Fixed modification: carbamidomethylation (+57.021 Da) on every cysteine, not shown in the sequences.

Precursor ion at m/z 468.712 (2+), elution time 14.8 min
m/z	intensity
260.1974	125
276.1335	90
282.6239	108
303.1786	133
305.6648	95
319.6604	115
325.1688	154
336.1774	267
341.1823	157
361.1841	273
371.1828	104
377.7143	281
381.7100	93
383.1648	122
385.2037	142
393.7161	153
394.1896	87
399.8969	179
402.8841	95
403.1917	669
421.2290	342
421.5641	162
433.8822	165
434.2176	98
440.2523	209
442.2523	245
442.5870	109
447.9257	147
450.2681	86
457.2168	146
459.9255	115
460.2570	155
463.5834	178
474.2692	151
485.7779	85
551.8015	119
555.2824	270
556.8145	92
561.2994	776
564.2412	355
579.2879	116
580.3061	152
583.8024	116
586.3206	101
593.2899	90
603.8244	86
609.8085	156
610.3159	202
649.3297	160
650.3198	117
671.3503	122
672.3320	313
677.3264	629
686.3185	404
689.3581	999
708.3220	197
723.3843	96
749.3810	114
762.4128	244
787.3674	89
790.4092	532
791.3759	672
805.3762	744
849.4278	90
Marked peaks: 708.32 -> y6+ | 805.38 -> y7+ | 403.19 -> y7++ | 686.32 -> b6+ | 787.37 -> y7-H2O+ | 394.19 -> y7-H2O++
Hits:
#1 MPDKVDMT: very high, 98%
Modifications: none
Chemical formula: C38H65N9O14S2
Share of listed intensity explained: 16%
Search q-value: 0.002
Source protein: Isocitrate dehydrogenase [NADP] (icd, Q1D6J3)
Species: Myxococcus xanthus
Measured neutral mass: 935.409 Da

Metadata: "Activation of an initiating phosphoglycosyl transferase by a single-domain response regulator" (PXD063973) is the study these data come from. Sample origin: Myxococcus xanthus DK 1622. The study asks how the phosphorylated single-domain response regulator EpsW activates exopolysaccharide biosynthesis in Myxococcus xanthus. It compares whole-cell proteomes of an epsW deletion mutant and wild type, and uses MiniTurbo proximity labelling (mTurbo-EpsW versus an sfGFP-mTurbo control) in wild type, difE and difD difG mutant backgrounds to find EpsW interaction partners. Recorded for this sample: strain: DK1622 background; material: cells. Proteolysis: trypsin. Fragmentation: HCD; instrument: Orbitrap Exploris 480.